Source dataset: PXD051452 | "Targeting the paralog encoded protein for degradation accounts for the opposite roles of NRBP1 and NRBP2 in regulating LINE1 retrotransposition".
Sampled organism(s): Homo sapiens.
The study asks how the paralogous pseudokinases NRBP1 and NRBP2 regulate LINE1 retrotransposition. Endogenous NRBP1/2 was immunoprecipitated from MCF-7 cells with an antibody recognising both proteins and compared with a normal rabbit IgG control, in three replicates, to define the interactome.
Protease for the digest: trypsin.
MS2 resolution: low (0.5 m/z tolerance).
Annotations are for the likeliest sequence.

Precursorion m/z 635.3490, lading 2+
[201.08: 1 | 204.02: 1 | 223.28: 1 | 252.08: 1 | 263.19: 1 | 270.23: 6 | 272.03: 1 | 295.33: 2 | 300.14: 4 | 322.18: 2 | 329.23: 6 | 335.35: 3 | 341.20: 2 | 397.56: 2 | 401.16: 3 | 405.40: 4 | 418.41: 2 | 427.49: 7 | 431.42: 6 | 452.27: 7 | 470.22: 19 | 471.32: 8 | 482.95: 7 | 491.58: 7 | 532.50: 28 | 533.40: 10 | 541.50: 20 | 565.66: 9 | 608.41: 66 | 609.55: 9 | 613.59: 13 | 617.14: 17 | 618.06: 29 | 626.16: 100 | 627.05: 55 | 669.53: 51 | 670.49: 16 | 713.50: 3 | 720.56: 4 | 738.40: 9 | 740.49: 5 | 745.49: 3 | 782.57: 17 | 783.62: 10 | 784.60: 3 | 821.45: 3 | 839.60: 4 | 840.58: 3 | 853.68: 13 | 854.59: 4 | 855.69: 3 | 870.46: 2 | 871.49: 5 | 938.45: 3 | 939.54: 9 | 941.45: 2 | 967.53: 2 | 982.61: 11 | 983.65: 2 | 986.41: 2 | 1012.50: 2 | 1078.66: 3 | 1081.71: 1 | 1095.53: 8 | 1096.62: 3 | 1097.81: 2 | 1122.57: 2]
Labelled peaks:
431.42: y3 +QKR
532.50: y4 +T
669.53: y5 +H
335.35: y5++
782.57: y6 +L
853.68: y7 +A
427.49: y7++
982.61: y8 +E
541.50: y9++ +V
738.40: b7
839.60: b8 +T
967.53: b9 +Q
1095.53: b10 +K
270.23: b3-H2O
470.22: b5-H2O
720.56: b7-H2O
821.45: b8-H2O
1078.66: b10-NH3
939.54: a9
626.16: p-H2O++
471.32: b5-H2O isotope
533.40: y4 isotope
670.49: y5 isotope
783.62: y6 isotope
854.59: y7 isotope
983.65: y8 isotope
1096.62: b10 isotope
Call: STVEALHTQKR (0.99)
Chemical formula: C53H92N18O18
Monoisotopic mass: 1268.6837 Da
Error: -0.2 ppm
Share of listed intensity explained: 56%
Bonds covered: 9 of 10
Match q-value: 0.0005
From protein: Pericentrin (PCNT, O95613)
Position in protein: 2845-2855